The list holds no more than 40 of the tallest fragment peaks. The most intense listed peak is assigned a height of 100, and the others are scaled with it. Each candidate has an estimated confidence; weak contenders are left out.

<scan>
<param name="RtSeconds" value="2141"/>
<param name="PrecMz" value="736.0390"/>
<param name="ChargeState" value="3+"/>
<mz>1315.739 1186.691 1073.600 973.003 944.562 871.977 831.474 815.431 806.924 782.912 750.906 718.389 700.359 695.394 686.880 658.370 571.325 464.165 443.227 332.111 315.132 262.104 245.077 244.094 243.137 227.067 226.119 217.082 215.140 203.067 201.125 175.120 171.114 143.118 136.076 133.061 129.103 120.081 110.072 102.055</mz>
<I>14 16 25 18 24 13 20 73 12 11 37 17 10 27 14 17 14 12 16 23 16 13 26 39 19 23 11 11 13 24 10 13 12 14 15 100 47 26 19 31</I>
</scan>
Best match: NKAEKFLLELEGQELSDEN
P(correct): 99%
PTMs: none
Explained intensity: 77%
Measured neutral mass: 2205.095 Da
Residues whose order the peaks leave open: N1-E4, S16-D17
Fragment matches:
* 102.055 = imm. E
* 120.081 = imm. F
* 133.061 = y(1)+
* 201.125 = internal-LS
* 203.067 = internal-SD
* 215.140 = internal-LE-CO
* 226.119 = b(2)-NH3+
* 243.137 = internal-LE
* 244.094 = y(2)-H2O+
* 245.077 = y(2)-NH3+
* 262.104 = y(2)+
* 315.132 = internal-EGQ
* 332.111 = internal-SDE
* 443.227 = b(4)+
* 464.165 = y(4)+
* 571.325 = b(5)+
* 658.370 = b(11)++
* 686.880 = b(12)++
* 718.389 = b(6)+
* 750.906 = b(13)++
* 806.924 = b(14)-NH3++
* 815.431 = b(14)++
* 831.474 = b(7)+
* 871.977 = b(15)++
* 944.562 = b(8)+
* 973.003 = b(17)++
* 1073.600 = b(9)+
* 1186.691 = b(10)+
* 1315.739 = b(11)+

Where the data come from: The study's record names Nitratidesulfovibrio vulgaris str. Hildenborough and Methanococcus maripaludis S2. Experimental condition: material: whole cells; medium: CCMA medium, anaerobic, 37 °C; time: stationary phase. The protease used was trypsin. The measurements used Orbitrap Exploris 480 as the mass spectrometer and HCD for fragmentation.